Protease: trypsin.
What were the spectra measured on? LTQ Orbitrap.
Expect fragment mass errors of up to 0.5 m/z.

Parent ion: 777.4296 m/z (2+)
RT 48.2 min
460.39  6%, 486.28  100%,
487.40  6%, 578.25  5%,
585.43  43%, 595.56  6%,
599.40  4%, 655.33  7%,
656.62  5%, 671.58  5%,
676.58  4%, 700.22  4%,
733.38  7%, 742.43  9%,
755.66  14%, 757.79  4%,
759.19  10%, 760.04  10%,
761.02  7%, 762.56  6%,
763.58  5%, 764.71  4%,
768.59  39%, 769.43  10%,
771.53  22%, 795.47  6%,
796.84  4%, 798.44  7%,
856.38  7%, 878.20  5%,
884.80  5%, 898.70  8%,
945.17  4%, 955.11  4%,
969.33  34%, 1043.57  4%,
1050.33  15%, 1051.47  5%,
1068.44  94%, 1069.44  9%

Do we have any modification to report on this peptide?
No, nothing to report.

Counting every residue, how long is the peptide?
It contains 15 residues.

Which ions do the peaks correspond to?
y5 585.43 | y10 1068.44 | b6 599.40 | b9 898.70 | b10 969.33 | y4 or b5 486.28 | precursor-18^2 768.59 | y10 iso1 1069.44

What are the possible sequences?
#1 SVADIIAVEAVPVDR (probable)

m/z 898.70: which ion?
m/z 898.70 is assigned as b9, that is, the first 9 residues (SVADIIAVE), charge 1+.

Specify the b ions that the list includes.
b6, b9 and b10.